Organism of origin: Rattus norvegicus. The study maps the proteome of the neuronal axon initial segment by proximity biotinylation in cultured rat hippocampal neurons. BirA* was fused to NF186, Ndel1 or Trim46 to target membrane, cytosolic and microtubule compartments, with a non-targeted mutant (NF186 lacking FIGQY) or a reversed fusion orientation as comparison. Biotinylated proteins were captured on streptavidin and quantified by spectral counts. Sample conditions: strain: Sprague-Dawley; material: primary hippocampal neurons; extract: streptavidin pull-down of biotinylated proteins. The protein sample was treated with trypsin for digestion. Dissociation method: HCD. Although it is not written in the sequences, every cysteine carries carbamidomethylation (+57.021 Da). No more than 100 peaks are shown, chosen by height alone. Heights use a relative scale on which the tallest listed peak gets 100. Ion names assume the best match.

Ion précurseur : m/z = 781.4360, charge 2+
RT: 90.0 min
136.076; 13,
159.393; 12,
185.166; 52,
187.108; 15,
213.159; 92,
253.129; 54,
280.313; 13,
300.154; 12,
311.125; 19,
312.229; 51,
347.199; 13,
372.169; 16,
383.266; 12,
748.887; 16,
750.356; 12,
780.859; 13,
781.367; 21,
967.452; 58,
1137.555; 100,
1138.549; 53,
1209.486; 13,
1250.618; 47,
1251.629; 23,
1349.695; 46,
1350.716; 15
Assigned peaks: 967.452 (y7), 1137.555 (y9), 1250.618 (y10), 1349.695 (y11), 213.159 (b2), 312.229 (b3), 185.166 (a2), 383.266 (internal VLGI), 136.076 (imm(Y)), 1138.549 (y9 iso1), 1251.629 (y10 iso1)
ID: IVVLGIWDYIENK - 0.90
Mods: none | Monoisotopic mass: 1560.8552 Da | Backbone bonds with an ion: 4 of 12 | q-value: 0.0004 | Protein's organism: Rattus norvegicus | Measured neutral mass: 1560.857 Da | Residues the ladder does not order: I1-V2, G5-I6, W7-K13